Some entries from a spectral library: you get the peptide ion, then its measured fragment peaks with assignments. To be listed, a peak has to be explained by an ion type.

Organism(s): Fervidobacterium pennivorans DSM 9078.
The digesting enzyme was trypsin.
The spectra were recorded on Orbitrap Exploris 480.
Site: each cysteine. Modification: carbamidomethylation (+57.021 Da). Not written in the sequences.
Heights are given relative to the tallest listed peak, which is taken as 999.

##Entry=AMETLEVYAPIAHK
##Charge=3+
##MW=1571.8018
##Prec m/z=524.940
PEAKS
129.102 : 942 "y(1)-H2O"
136.076 : 999 "Y immonium"
147.113 : 164 "y(1)"
175.090 : 757 "a(2)"
203.084 : 226 "b(2)"
266.161 : 138 "y(2)-H2O"
283.178 : 138 "y(5)++"
284.172 : 237 "y(2)"
326.171 : 145 "internal ETL-H2O"
344.182 : 147 "internal ETL"
355.209 : 193 "y(3)"
565.345 : 708 "y(5)"
636.382 : 321 "y(6)"
799.445 : 467 "y(7)"
898.514 : 232 "y(8)"
1027.559 : 192 "y(9)"
END
Probability: 99%

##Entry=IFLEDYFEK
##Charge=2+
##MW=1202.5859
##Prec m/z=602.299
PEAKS
120.081 : 999 "F immonium"
129.102 : 248 "y(1)-H2O"
130.086 : 72 "y(1)-NH3"
136.076 : 333 "Y immonium"
147.113 : 140 "y(1)"
215.139 : 102 "internal LE-CO"
233.165 : 870 "a(2)"
243.134 : 85 "internal LE"
258.144 : 128 "y(2)-H2O"
261.160 : 332 "b(2)"
276.156 : 111 "y(2)"
277.119 : 59 "internal FE"
279.096 : 49 "internal DY"
358.160 : 132 "internal LED"
408.139 : 55 "internal EDY"
423.224 : 176 "y(3)"
555.209 : 52 "internal EDYF"
586.288 : 195 "y(4)"
701.312 : 167 "y(5)"
812.347 : 43 "y(6)-H2O"
830.356 : 281 "y(6)"
943.441 : 531 "y(7)"
1090.507 : 257 "y(8)"
END
Probability: 99%